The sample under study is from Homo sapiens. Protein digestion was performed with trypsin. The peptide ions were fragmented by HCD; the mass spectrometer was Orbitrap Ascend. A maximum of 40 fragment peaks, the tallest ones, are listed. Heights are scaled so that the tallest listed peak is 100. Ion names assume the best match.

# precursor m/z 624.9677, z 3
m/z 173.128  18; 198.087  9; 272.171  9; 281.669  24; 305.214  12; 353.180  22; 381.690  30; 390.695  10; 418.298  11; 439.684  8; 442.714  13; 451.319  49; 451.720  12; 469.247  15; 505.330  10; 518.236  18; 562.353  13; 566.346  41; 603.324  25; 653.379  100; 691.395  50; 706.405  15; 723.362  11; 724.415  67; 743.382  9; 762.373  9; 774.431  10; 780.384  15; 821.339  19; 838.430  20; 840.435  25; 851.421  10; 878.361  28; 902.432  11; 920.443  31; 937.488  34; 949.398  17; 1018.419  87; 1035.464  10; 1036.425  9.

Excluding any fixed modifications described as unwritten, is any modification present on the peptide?
Yes, specifically a TMTpro tag on the N-terminus, oxidation on M5 and phosphorylation on S9.

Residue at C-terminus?
Residue: arginine (R).

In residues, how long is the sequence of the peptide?
A total of 14 residues.

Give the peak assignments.
272.171 y2; 305.214 whole tag; 418.298 b1; 469.247 y9-98^2; 505.330 b2; 518.236 y9^2; 562.353 b3; 603.324 y5; 691.395 b4; 743.382 y7-98; 774.431 b5-64; 838.430 b5; 840.435 y8-98; 937.488 y9-98; 1035.464 y9

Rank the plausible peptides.
(tmtpro)-LSGEM(ox)PPAS(ph)PSFPR (98%)

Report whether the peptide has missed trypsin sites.
None were missed.

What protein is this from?
Lethal(3)malignant brain tumor-like protein 3 (L3MBTL3, Q96JM7), residues 600 to 613.